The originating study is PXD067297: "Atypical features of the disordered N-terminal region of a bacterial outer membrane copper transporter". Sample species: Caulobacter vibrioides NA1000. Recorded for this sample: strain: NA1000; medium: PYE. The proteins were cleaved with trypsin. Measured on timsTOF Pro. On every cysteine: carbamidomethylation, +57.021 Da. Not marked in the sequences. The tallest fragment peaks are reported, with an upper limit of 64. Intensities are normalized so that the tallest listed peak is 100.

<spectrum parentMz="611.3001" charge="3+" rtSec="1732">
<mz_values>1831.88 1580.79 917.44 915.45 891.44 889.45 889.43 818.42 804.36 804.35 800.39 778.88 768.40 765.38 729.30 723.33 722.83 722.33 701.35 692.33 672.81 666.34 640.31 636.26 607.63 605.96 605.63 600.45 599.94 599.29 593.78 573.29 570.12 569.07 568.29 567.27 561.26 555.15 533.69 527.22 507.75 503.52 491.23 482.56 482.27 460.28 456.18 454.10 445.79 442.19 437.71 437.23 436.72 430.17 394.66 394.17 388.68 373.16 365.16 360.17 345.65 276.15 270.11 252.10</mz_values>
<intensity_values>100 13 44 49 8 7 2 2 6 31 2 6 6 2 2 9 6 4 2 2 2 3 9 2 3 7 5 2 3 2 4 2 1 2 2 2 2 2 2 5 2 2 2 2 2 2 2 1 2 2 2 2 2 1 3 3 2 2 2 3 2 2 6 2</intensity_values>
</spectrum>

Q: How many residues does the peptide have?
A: The peptide has 16 residues.

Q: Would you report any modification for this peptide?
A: Modifications to report: none.

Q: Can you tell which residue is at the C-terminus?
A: Glutamate, symbol E.

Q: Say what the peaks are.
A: 276.15: y2 +KE; 460.28: y4 +AL; 818.42: y7 +GDW; 915.45: y8 +P; 1580.79: y14; 573.29: y15^3+ +H; 804.36: b7; 917.44: b8 +I; 507.75: b9^2+ +P; 593.78: b11^2+ +GD; 722.33: b13^2+ +WA; 778.88: b14^2+ +L; 800.39: y7-H2O; 365.16: b6-H2O^2+; 394.17: b7-NH3^2+; 889.45: a8; 605.63: p-NH3^3+; 1831.88: p; 430.17: int GDWA; 527.22: int PGDWA; 640.31: int PGDWAL; 722.83: b13^2+ isotope; 723.33: b13^2+ 2nd isotope

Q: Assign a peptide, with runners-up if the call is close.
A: NHVVCHGIPGDWALKE
Confidence in the match: high